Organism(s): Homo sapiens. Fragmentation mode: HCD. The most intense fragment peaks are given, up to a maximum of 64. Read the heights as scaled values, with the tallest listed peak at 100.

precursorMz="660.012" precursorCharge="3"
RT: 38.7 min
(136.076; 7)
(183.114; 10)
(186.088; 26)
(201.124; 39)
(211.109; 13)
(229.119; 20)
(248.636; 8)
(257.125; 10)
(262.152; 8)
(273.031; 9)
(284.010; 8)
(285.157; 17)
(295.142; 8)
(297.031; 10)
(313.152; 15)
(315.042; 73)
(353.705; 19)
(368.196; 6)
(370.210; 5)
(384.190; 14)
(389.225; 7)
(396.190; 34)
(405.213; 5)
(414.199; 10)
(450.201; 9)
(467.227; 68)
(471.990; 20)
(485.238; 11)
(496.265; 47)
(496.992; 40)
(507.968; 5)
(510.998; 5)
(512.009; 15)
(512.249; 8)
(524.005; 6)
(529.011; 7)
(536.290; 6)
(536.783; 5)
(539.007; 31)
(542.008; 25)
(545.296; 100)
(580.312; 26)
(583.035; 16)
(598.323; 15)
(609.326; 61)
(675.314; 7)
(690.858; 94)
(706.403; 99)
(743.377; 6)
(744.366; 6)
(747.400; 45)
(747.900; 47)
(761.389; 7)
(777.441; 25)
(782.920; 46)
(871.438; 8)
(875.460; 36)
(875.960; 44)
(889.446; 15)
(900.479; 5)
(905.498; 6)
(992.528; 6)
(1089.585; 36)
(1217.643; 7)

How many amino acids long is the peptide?
19 residues in total.

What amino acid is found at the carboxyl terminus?
That is arginine (R).

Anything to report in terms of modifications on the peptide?
No, there is none to report.

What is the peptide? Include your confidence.
1) EVGQALYGAPSQAPLPHSR [0.99]

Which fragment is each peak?
136.076 → imm Y
186.088 → int. GQ
201.124 → a2
211.109 → b2-H2O
229.119 → b2
248.636 → y4^2
257.125 → int. GQA
262.152 → y2
285.157 → int. VGQ
295.142 → int. PSQ-H2O
313.152 → int. PSQ
353.705 → y6^2
370.210 → int. GQAL
384.190 → int. APSQ
389.225 → y7^2
396.190 → b4-H2O
405.213 → int. ALYG
414.199 → b4
467.227 → b5-H2O
485.238 → b5
496.265 → y4
536.290 → y10-H2O^2
536.783 → y10-NH3^2
545.296 → y10^2
580.312 → b6-H2O
598.323 → b6
609.326 → y12^2
690.858 → y13^2
706.403 → y6
743.377 → b7-H2O
744.366 → b7-NH3
747.400 → y14^2
747.900 → y14^2 13C
761.389 → b7
777.441 → y7
782.920 → y15^2
871.438 → b9-H2O
875.460 → y17^2
875.960 → y17^2 13C
889.446 → b9
905.498 → y8
992.528 → y9
1089.585 → y10
1217.643 → y12